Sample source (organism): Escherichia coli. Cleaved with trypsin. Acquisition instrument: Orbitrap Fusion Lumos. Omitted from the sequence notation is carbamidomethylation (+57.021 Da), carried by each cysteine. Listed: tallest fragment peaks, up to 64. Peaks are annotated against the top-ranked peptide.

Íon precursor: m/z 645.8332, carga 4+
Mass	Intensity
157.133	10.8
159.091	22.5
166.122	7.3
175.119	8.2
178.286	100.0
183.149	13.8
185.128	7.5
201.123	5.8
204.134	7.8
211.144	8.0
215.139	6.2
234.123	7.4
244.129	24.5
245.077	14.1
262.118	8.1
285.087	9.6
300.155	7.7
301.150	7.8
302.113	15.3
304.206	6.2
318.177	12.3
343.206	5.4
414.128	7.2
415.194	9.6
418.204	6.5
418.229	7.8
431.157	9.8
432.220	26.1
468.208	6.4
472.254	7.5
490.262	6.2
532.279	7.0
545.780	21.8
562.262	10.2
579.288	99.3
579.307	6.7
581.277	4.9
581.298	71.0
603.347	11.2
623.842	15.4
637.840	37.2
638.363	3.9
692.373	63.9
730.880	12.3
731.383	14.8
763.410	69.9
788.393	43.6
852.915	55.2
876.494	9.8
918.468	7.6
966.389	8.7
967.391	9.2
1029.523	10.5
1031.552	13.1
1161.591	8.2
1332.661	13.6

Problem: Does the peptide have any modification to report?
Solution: Modifications to report: none.

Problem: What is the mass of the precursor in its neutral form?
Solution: (m/z − 1.00728) × 4 = 2579.304 Da.

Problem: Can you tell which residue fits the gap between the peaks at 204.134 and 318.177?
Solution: Between the peaks lies a gap of 114.043, matching asparagine (N), for which the residue mass is 114.043.

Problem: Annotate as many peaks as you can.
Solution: int. AI-CO = 157.133, W immonium = 159.091, int. AI = 185.128, y2 = 204.134, int. FN-CO = 234.123, b2 = 244.129, int. DE = 245.077, int. FN = 262.118, int. IDA = 300.155, y3-NH3 = 301.150, int. WD = 302.113, y3 = 318.177, y4-NH3 = 415.194, int. WDE = 431.157, y4 = 432.220, b10²⁺ = 545.780, y5-NH3 = 562.262, y5 = 579.288, b11²⁺ = 581.298, b12²⁺ = 637.840, y6 = 692.373, b13²⁺ = 730.880, b13²⁺ isotope = 731.383, y7 = 763.410, b14²⁺ = 788.393, b15²⁺ = 852.915, y8 = 876.494, b11 = 1161.591

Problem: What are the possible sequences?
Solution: KDPDVVAHIDAIWDELAIFNNGK (high, 99%)

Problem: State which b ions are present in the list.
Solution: b2, b10, b11, b12, b13, b14 and b15.

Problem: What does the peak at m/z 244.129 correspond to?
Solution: The annotation at m/z 244.129 is b2, which stands for the first 2 residues (KD), charge 1+.